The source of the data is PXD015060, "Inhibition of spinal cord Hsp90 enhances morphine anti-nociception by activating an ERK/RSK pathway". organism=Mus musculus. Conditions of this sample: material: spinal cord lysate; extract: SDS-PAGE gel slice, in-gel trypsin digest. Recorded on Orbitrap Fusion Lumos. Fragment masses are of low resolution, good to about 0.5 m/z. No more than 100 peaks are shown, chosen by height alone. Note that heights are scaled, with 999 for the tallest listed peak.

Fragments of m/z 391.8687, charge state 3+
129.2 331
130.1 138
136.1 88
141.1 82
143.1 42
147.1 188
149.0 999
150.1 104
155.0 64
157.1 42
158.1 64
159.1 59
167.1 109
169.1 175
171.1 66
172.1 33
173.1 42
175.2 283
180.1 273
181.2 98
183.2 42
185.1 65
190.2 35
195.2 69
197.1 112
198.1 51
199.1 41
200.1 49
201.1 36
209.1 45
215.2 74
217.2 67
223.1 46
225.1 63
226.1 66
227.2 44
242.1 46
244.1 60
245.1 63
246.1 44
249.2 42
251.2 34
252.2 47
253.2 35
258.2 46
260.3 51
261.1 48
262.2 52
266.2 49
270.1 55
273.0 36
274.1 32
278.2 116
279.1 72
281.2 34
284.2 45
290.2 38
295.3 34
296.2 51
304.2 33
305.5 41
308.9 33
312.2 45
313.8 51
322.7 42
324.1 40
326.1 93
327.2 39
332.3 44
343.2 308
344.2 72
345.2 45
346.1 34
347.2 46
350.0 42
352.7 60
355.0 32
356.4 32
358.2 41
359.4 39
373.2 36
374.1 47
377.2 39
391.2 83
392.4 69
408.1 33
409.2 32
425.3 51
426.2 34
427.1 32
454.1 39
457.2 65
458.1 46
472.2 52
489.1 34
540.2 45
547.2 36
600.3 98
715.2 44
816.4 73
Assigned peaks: none
Best hit: no reliable match
Observed mass: 1172.584 Da